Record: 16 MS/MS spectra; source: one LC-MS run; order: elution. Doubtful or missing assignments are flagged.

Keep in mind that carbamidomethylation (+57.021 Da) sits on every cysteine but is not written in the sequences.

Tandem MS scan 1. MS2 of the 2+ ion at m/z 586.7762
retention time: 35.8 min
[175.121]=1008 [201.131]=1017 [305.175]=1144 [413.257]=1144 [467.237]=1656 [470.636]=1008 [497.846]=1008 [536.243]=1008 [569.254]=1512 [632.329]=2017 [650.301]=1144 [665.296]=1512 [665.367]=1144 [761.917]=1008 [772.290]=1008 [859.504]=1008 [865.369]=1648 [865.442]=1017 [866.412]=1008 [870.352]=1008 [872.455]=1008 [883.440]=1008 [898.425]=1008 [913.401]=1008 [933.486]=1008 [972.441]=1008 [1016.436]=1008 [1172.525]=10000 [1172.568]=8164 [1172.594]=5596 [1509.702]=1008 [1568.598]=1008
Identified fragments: none made
Proposed peptides: no confident match

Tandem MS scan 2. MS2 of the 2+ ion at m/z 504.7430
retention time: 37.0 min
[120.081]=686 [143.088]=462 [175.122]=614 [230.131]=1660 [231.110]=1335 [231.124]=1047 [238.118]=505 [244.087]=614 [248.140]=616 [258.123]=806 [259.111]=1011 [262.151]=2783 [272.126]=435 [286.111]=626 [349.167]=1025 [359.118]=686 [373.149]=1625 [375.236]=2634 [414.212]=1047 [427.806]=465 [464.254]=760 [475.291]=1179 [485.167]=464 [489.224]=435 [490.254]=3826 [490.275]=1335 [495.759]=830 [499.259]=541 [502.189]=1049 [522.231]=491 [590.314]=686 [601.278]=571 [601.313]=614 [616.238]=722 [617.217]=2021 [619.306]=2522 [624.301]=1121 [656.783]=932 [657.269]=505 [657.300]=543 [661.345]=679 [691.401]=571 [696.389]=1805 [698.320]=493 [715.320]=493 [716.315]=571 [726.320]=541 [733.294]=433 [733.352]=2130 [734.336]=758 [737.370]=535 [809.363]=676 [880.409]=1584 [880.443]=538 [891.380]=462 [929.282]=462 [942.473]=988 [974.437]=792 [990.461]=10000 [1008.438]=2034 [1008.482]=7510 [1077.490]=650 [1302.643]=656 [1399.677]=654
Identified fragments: 175.122 [y1], 262.151 [y2], 375.236 [y3], 490.254 [y4], 619.306 [y5], 733.352 [y6], 880.409 [y7], 716.315 [y6-NH3], 258.123 [b2-H2O], 259.111 [b2-NH3], 373.149 [b3-NH3], 502.189 [b4-NH3], 616.238 [b5-H2O], 617.217 [b5-NH3], 248.140 [a2], 1008.482 [parent], 359.118 [internal-NED], 120.081 [imm. F]
Proposed peptides:
#1 QFNEDISR: 0.99
Formula: C42H65N13O16

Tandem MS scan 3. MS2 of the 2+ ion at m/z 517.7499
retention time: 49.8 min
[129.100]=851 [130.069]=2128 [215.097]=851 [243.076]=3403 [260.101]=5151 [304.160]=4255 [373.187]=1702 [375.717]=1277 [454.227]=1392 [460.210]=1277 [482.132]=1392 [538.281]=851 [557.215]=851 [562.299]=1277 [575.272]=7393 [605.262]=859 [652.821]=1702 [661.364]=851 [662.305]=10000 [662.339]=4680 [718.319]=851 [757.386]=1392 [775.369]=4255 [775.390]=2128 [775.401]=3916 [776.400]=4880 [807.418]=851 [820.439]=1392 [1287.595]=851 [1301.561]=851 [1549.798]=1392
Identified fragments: none made
Proposed peptides: unknown

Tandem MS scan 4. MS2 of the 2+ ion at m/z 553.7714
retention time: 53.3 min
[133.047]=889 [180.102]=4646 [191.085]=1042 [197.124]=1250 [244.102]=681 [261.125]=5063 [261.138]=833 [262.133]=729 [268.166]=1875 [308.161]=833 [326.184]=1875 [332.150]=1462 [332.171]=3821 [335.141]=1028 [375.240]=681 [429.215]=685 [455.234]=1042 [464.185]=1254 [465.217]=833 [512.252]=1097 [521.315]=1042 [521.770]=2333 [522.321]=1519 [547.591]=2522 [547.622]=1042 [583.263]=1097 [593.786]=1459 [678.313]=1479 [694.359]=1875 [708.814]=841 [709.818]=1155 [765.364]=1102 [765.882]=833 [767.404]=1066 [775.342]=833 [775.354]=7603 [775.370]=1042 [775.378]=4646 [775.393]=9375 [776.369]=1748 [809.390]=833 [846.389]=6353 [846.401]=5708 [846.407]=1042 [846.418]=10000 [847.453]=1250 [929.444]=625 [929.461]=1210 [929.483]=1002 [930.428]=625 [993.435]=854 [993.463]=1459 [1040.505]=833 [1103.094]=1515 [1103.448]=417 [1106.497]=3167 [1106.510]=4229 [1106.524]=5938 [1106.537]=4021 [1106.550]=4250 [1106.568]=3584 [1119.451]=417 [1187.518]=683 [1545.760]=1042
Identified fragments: none made
Proposed peptides: no confident match

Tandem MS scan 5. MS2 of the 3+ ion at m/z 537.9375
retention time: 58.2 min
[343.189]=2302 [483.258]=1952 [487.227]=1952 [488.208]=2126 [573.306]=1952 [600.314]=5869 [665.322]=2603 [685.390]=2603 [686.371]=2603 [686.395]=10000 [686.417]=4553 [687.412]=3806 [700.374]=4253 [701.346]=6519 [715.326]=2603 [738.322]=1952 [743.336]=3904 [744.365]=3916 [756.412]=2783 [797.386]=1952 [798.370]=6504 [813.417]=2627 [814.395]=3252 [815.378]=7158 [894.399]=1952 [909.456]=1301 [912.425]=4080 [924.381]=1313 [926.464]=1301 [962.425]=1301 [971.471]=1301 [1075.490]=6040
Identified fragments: none made
Proposed peptides: none found

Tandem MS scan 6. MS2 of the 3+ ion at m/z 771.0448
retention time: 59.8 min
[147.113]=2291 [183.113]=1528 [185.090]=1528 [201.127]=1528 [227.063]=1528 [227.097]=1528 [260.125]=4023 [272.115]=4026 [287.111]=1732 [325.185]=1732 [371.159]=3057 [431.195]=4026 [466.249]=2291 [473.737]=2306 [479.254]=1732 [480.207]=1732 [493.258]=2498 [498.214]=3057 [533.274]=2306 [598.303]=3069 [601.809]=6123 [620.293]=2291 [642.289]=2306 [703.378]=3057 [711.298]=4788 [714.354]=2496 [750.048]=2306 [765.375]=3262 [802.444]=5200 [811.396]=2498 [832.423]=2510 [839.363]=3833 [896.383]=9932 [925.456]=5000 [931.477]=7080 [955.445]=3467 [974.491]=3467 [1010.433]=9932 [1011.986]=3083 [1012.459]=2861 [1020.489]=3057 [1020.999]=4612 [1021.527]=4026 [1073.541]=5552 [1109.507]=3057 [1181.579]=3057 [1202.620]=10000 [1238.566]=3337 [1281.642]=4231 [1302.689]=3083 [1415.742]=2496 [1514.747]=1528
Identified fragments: none made
Proposed peptides: no peptide assigned

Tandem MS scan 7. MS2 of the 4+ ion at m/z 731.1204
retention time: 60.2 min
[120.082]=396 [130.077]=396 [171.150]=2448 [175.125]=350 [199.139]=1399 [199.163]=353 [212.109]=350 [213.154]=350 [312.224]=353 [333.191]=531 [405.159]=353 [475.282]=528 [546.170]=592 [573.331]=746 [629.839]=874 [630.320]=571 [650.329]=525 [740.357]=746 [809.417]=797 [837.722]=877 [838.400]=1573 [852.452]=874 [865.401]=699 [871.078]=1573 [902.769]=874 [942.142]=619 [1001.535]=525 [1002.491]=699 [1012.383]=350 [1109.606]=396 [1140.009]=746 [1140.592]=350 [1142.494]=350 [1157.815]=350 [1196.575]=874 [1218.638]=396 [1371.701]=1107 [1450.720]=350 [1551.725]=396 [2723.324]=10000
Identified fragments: none made
Proposed peptides: no peptide assigned

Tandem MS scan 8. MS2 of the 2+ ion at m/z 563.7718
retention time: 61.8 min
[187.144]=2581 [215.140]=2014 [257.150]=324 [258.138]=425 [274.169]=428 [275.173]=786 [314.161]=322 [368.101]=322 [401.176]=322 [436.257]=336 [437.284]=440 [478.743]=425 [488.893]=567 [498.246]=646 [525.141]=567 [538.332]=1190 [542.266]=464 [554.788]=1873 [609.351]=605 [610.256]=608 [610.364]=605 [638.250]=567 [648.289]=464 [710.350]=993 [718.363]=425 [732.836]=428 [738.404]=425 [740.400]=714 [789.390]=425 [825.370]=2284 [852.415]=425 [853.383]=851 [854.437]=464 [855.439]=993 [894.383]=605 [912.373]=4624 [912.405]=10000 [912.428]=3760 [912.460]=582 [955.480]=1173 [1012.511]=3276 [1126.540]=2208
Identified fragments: none made
Proposed peptides: no reliable match

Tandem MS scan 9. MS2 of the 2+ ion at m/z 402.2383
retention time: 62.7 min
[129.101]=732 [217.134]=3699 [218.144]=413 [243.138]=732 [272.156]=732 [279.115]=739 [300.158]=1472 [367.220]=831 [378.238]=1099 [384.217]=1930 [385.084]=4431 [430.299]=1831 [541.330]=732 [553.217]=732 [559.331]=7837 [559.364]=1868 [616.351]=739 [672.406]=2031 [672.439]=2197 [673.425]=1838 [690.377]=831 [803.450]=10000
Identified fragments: none made
Proposed peptides: no peptide assigned

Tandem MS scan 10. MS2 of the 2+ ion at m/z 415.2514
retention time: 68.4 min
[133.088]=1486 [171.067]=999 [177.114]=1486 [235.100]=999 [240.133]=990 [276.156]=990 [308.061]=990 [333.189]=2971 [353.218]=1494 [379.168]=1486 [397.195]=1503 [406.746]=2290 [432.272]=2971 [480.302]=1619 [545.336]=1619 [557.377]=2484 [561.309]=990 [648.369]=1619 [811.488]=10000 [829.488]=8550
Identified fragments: none made
Proposed peptides: no confident match

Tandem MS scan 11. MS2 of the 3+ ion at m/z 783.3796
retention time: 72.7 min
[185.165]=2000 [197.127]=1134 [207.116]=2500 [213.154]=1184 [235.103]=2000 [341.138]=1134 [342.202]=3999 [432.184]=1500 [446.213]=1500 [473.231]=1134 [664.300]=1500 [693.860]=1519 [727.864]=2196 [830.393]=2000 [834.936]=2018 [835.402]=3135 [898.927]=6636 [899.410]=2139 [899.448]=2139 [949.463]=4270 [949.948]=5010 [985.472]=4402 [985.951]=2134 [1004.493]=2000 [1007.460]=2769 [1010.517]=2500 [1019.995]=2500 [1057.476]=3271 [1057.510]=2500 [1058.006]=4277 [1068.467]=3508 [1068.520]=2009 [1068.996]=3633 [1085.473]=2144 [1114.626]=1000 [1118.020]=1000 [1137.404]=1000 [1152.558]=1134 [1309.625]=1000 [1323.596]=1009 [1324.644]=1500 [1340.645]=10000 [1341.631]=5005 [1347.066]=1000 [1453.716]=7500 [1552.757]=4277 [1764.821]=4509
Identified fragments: none made
Proposed peptides: no confident match

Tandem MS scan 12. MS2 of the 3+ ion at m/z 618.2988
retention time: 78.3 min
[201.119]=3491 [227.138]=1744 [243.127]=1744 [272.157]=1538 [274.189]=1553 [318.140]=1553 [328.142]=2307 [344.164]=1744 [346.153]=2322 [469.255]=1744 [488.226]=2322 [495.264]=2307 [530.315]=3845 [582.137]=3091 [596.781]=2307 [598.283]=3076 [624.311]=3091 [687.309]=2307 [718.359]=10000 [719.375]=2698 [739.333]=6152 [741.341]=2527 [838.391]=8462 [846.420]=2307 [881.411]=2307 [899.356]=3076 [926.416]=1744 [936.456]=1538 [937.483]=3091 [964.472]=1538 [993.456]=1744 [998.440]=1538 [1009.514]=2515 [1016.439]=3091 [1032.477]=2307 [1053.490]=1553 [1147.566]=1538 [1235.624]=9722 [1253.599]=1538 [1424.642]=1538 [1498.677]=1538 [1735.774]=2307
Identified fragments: none made
Proposed peptides: unknown

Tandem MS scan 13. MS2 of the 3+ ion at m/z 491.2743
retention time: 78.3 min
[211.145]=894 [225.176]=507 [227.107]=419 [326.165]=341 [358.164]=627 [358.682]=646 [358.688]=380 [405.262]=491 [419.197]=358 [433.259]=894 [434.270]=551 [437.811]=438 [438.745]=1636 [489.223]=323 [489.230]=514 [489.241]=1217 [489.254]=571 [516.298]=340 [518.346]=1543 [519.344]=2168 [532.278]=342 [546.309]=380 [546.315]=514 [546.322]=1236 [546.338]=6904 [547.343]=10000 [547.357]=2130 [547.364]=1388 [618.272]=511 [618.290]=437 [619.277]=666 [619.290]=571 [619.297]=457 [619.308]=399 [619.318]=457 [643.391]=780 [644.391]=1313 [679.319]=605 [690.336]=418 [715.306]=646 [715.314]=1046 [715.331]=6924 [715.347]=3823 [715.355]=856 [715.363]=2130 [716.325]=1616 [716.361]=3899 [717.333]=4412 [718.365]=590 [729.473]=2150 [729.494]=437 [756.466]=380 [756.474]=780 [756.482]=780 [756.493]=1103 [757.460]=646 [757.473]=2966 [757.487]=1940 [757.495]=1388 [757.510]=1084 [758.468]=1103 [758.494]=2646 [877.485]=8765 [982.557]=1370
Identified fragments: none made
Proposed peptides: unidentified

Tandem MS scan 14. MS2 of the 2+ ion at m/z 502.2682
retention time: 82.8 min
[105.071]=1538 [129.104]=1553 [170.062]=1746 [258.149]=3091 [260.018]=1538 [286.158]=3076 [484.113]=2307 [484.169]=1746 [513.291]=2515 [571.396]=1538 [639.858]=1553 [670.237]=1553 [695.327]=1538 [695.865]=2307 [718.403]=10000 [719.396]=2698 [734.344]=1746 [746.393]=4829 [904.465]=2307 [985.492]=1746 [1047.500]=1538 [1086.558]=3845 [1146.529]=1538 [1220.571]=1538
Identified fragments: none made
Proposed peptides: no reliable match

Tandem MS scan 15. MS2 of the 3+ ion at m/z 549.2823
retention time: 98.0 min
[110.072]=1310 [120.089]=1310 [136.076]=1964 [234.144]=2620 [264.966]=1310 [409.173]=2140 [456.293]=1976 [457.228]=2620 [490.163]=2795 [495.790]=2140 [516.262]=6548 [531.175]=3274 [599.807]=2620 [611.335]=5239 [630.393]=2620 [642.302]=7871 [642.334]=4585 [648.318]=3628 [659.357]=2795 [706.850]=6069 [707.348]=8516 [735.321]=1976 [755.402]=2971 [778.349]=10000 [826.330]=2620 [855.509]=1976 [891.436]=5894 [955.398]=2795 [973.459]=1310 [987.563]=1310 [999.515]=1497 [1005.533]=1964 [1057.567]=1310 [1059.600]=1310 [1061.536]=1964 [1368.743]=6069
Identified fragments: none made
Proposed peptides: unassigned

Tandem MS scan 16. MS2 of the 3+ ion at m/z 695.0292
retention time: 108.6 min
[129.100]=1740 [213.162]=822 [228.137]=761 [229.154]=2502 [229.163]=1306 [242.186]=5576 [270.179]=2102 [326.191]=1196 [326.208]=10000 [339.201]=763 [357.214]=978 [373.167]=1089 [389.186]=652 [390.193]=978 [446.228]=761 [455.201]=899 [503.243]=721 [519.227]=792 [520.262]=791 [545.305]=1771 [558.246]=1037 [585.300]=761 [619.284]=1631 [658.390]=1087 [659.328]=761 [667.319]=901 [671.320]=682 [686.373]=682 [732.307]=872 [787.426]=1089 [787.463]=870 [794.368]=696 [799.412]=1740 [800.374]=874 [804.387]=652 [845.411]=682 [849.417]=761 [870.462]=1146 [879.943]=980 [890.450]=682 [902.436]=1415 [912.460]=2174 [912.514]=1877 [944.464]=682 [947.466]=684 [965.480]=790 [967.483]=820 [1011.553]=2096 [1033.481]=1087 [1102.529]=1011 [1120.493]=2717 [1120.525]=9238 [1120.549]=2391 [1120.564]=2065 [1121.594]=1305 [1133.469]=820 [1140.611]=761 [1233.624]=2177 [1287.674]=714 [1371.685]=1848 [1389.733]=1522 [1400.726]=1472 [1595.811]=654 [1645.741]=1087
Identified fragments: 229.154 [y2], 326.208 [y3], 912.460 [b8], 1011.553 [b9], 1400.726 [b12], 1121.594 [b10-H2O], 967.483 [b17-H2O²⁺], 229.163 [a2]
Proposed peptides:
#1 KQGQEDLIVQFNQTQPPI: 0.60

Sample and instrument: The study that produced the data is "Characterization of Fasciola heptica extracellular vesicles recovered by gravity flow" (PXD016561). The sample originates from Fasciola hepatica. Experimental condition: material: extracellular vesicles from excretory-secretory products; time: adult stage, 5 h culture; extract: gravity flow dialysis isolation. Cleaved with trypsin.